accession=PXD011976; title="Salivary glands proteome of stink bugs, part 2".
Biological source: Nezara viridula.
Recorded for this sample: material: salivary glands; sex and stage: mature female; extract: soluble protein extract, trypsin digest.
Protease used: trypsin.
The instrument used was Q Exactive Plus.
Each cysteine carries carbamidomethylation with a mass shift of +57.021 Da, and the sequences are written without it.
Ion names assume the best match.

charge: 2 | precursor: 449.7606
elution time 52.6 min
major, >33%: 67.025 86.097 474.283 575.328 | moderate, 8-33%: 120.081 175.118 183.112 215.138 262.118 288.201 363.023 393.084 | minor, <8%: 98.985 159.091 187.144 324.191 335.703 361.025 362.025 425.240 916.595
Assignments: 86.097 (imm L/I); 159.091 (imm W); 175.118 (y1+); 183.112 (a2+); 187.144 (internal LT-CO); 215.138 (internal LT); 288.201 (y2+); 324.191 (b3+); 335.703 (y5-H2O++); 425.240 (b4+); 474.283 (y3+); 575.328 (y4+)
ID: [Gln->pyro-Glu]-QVLTWLR, probability 0.99
Precursor error: -0.7 ppm
Matched intensity: 74%
Bonds covered: 4 of 6
Protein's organism: Nezara viridula
Precursor neutral mass: 897.507 Da